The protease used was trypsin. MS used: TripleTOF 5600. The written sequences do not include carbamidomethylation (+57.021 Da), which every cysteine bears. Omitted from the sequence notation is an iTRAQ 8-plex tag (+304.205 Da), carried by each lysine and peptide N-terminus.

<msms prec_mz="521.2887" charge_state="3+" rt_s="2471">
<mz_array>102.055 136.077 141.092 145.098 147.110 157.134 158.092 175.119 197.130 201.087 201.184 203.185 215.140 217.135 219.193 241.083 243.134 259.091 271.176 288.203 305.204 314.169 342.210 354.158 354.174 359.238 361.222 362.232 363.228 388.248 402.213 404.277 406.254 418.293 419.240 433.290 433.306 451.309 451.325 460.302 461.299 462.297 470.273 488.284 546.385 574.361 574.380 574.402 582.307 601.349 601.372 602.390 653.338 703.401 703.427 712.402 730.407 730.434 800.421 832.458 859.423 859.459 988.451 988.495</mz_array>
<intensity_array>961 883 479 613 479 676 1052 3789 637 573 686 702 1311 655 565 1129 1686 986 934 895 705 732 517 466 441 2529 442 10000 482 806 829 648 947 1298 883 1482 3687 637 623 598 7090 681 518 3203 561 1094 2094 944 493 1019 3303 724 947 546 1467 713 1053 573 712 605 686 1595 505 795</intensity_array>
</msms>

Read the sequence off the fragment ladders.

The precursor ion (m/z 521.2887, charge 3+) has a neutral mass of 1560.844 Da.

y series, C-terminal residue first, counted from water plus a proton (19.018):
y1 175.119: +156.101 = R
y2 288.203: +113.084 = L/I
y3 359.238: +71.035 = A
y4 488.284: +129.046 = E
y5 601.372: +113.088 = L/I
y6 730.407: +129.035 = E
y7 859.459: +129.052 = E
y8 988.495: +129.036 = E
Intact peptide (MH+) less the final y ion: 573.36 = an unassigned stretch

The b ions, taken from the N-terminus, build up from a proton (1.007):
b1 362.232: +361.225 = G with the terminal +304.21
b2 461.299: +99.067 = V
b3 574.380: +113.081 = L/I
b4 703.427: +129.047 = E
b5 832.458: +129.031 = E

Matched peptide: GVLEEELEAIR. Calculated mass: 1560.867 Da. Caveat: nothing in these steps tells L from I.

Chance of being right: 0.99
Matched peaks:
| m/z | ion |
|---|---|
| 102.055 | E immonium |
| 158.092 | y1-NH3 |
| 175.119 | y1 |
| 201.087 | internal EA |
| 215.140 | internal LE-CO |
| 241.083 | internal EE-H2O |
| 243.134 | internal LE |
| 259.091 | internal EE |
| 271.176 | y2-NH3 |
| 288.203 | y2 |
| 314.169 | internal LEA |
| 342.210 | y3-NH3 |
| 359.238 | y3 |
| 362.232 | b1 |
| 433.306 | a2 |
| 461.299 | b2 |
| 470.273 | y4-H2O |
| 488.284 | y4 |
| 546.385 | a3 |
| 574.380 | b3 |
| 601.372 | y5 |
| 703.427 | b4 |
| 712.402 | y6-H2O |
| 730.407 | y6 |
| 832.458 | b5 |
| 859.459 | y7 |
| 988.495 | y8 |